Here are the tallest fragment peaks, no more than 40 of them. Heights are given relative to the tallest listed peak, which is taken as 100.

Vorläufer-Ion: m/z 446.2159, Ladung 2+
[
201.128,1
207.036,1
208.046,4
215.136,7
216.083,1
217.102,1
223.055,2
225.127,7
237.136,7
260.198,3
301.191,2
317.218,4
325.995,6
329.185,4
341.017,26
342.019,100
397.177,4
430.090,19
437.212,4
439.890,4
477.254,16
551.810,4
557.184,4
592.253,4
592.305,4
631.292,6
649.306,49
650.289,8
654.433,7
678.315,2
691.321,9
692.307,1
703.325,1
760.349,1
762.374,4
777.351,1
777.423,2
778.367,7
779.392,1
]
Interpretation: ELGDC(cam)GLK, confident
Modifications: carbamidomethylation on C5 | Intensity explained: 30% | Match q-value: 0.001
Matched peaks: 215.136 is a_2 | 225.127 is b_2-H2O | 260.198 is y_2 | 317.218 is y_3 | 397.177 is b_4-H2O | 437.212 is parent-H2O(2+) | 477.254 is y_4 | 631.292 is y_6-H2O | 649.306 is y_6 | 762.374 is y_7

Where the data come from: The sample analysed here came from Oncorhynchus mykiss. Sample details: material: posterior intestinal mucosa; treatment: mock exposure (sterile tryptic soya broth); time: 3 days post exposure; extract: FASP tryptic digest. Peptides were produced with trypsin as the protease. The spectra were recorded on TripleTOF 5600.